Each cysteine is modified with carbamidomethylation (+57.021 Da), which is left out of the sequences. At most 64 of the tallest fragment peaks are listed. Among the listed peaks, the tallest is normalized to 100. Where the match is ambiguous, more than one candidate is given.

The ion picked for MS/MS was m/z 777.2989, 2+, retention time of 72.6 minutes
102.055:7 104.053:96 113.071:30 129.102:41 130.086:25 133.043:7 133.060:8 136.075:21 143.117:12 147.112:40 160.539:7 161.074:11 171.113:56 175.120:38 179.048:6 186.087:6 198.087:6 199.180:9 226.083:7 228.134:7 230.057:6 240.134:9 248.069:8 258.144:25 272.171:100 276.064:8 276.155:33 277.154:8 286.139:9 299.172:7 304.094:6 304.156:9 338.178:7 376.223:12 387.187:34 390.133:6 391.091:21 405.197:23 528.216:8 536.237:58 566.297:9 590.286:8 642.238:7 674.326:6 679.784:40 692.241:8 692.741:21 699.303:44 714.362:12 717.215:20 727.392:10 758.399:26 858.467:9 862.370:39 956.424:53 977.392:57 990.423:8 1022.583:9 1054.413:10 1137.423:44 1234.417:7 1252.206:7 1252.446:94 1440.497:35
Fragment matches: 102.055 E immonium | 104.053 M immonium | 129.102 y1-H2O | 130.086 y1-NH3 | 133.043 C(cam) immonium | 136.075 Y immonium | 143.117 a2 | 147.112 y1 | 171.113 b2 | 248.069 int. N[Deamidated]C-CO | 258.144 y2-H2O | 276.064 int. N[Deamidated]C | 276.155 y2 | 304.094 int. GMN[Deamidated] | 387.187 y3-H2O | 390.133 int. MEE | 391.091 int. N[Deamidated]CD | 405.197 y3 | 536.237 y4 | 692.241 b6 | 699.303 y5 | 862.370 y6 | 977.392 y7 | 1137.423 y8 | 1252.446 y9 | 1440.497 y11
Plausible peptides:
#1 IGMN[Deamidated]CDYYMEEK (99%)
Calculated monoisotopic mass: 1552.5884 Da
Mass error: -3.3 ppm
Explained intensity: 60%
Backbone bonds with an ion: 11 of 11
Protein: T-complex protein 11 homolog (TCP11, Q8WWU5)
Protein positions: 62-73
Precursor neutral mass: 1552.583 Da
Stretches of unproven order: none

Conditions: The sample comes from Homo sapiens. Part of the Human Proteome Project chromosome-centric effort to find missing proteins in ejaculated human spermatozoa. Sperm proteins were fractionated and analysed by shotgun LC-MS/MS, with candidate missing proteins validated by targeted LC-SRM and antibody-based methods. The sample: material: ejaculated spermatozoa. Proteolysis: trypsin. Frag. method: HCD.